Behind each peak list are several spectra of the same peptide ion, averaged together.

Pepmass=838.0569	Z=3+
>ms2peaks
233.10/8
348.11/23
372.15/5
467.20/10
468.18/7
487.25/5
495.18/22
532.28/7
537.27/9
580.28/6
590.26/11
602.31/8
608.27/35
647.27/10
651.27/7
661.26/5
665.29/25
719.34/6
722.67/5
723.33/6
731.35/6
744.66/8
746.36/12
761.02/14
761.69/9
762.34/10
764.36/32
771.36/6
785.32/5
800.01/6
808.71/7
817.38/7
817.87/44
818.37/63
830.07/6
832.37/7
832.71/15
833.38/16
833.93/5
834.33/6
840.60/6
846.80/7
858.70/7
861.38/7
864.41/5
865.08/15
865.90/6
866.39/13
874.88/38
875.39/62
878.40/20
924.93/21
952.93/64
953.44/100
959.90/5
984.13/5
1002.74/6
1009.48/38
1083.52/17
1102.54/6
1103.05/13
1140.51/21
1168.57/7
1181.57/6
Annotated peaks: 233.10 b2+ | 348.11 b3+ | 467.20 a4+ | 495.18 b4+ | 537.27 y10++ | 580.28 a5+ | 590.26 b5-H2O+ | 608.27 b5+ | 647.27 b6-H2O+ | 665.29 b6+ | 764.36 b7+ | 817.87 y15++ | 818.37 y15++ iso1 | 832.37 precursor-NH3+++ | 832.71 precursor-NH3+++ iso1 | 861.38 b8-NH3+ | 865.90 y16-H2O++ | 866.39 y16-NH3++ | 874.88 y16++ | 875.39 y16++ iso1 | 878.40 b8+ | 952.93 y18++ | 953.44 y18++ iso1 | 1009.48 y19++ | 1140.51 y21++
Proposed sequence: TMDFLGVNPN[Deamidated]SFDGHGNYSLGLR
Confidence in the match: likely, 75%
Close rivals: TMDFLGVNPNSFDGHGN[Deamidated]YSLGLR (unlikely, 10%)
The doubt is over which residue is modified.

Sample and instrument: Sample species: Zea mays. MS/MS fragmentation: CID.